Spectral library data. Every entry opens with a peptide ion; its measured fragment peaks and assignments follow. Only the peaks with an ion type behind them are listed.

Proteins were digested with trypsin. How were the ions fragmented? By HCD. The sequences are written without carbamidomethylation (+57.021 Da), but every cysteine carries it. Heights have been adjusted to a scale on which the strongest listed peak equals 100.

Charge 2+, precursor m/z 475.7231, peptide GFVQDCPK
70.066,20 <imm(P)>
72.082,100 <imm(V)>
84.045,26 <imm(Q-NH3)>
84.081,10 <imm(K-NH3)>
88.040,13 <imm(D)>
101.071,18 <imm(Q)>
120.081,56 <imm(F)>
129.102,14 <y1-H2O>
130.086,7 <y1-NH3>
133.043,6 <imm(C(cam))>
147.113,12 <y1>
177.102,88 <a2>
205.097,37 <b2>
226.155,8 <y2-H2O>
228.134,12 <internal-VQ>
244.094,6 <internal-QD>
244.166,34 <y2>
404.124,6 <internal-QDC>
404.196,15 <y3>
519.223,20 <y4>
629.272,9 <y5-H2O>
630.256,20 <y5-NH3>
647.280,26 <y5>
746.351,24 <y6>
Reliability: 99%

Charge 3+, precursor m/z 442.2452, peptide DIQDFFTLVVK
101.071,4 <imm(Q)>
120.081,100 <imm(F)>
129.102,10 <y1-H2O>
130.087,12 <y1-NH3>
147.113,19 <y1>
171.149,4 <internal-VV-CO>
173.128,2 <y3^2>
185.165,4 <internal-LV-CO>
187.145,9 <internal-TL-CO>
199.145,4 <internal-VV>
201.124,43 <a2>
213.161,4 <internal-LV>
215.139,12 <internal-TL>
228.172,2 <y2-H2O>
229.119,6 <b2>
244.093,14 <internal-QD>
246.182,16 <y2>
314.209,6 <internal-TLV>
345.251,10 <y3>
391.162,3 <internal-QDF>
458.335,7 <y4>
472.204,8 <b4>
559.382,8 <y5>
688.438,4 <y6-H2O>
Reliability: 99%

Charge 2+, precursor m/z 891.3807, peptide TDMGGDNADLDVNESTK
129.102,13 <y1-H2O>
130.087,7 <y1-NH3>
147.113,16 <y1>
173.056,8 <internal-GD>
189.070,15 <internal-MG>
189.087,24 <a2>
199.072,9 <b2-H2O>
216.098,7 <internal-NE-CO>
217.082,88 <b2>
229.119,7 <internal-DL>
230.077,11 <internal-DN>
244.093,13 <internal-NE>
246.090,8 <internal-MGG>
248.161,20 <y2>
313.114,15 <internal-NES-H2O>
330.112,15 <b3-H2O>
331.125,9 <internal-NES>
335.193,45 <y3>
348.122,13 <b3>
361.118,40 <internal-DMGG>
446.225,17 <y4-H2O>
458.192,9 <internal-DVNE>
464.235,34 <y4>
561.257,8 <y5-NH3>
577.193,18 <b6>
578.278,96 <y5>
674.210,15 <b7-NH3>
677.348,70 <y6>
745.246,8 <b8-NH3>
775.354,9 <y7-NH3>
792.375,94 <y7>
905.456,75 <y8>
1020.487,100 <y9>
1091.524,62 <y10>
1205.565,35 <y11>
1206.573,35 <y11+i>
1320.591,15 <y12>
1416.623,10 <y14-H2O>
1434.648,52 <y14>
Reliability: 99%

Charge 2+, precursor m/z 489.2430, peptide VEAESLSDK
72.082,100 <imm(V)>
84.045,6 <imm(E-H2O)>
84.081,14 <imm(K-NH3)>
86.097,30 <imm(L/I)>
102.056,18 <imm(E)>
129.102,15 <y1-H2O>
130.087,10 <y1-NH3>
147.113,16 <y1>
173.092,4 <internal-EA-CO>
183.077,2 <internal-EA-H2O>
201.088,6 <internal-EA>
201.124,54 <a2>
229.118,31 <b2>
262.139,5 <y2>
270.108,3 <internal-AES-H2O>
288.118,4 <internal-AES>
300.156,2 <b3>
349.172,15 <y3>
462.257,5 <y4>
549.288,13 <y5>
678.329,5 <y6>
749.367,33 <y7>
860.400,5 <y8-H2O>
878.412,12 <y8>
Reliability: 99%

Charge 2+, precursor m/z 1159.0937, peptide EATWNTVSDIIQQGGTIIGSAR
159.092,26 <imm(W)>
175.119,15 <y1>
183.077,6 <b2-H2O>
216.098,11 <internal-NT>
246.156,6 <y2>
260.140,6 <internal-TW-CO>
284.126,8 <b3-H2O>
288.135,11 <internal-TW>
301.131,9 <internal-WN>
302.135,16 <b3>
384.165,7 <internal-TWN-H2O>
390.210,50 <y4>
402.178,14 <internal-TWN>
470.205,13 <b4-H2O>
503.293,22 <y5>
616.380,12 <y6>
685.291,21 <b6-H2O>
703.300,7 <b6>
774.449,12 <y8>
784.364,18 <b7-H2O>
831.471,48 <y9>
942.494,6 <y10-NH3>
959.522,32 <y10>
1070.561,8 <y11-NH3>
1087.585,61 <y11>
1100.501,7 <b10-NH3>
1200.669,57 <y12>
1313.755,20 <y13>
1411.755,6 <y14-NH3>
1428.789,28 <y14>
1498.787,9 <y15-NH3>
1515.820,100 <y15>
1614.896,27 <y16>
1715.931,23 <y17>
Reliability: 99%

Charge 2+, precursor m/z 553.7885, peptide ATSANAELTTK
84.045,34 <imm(E-H2O)>
84.082,86 <imm(K-NH3)>
86.097,100 <imm(L/I)>
87.056,20 <imm(N)>
102.056,32 <imm(E)>
129.102,73 <y1-H2O>
130.086,43 <y1-NH3>
145.097,41 <a2>
147.113,68 <y1>
155.082,14 <b2-H2O>
173.092,31 <b2>
242.114,28 <b3-H2O>
248.163,16 <y2>
591.339,16 <y5>
662.367,17 <y6>
776.424,28 <y7>
934.473,33 <y9>
Reliability: 99%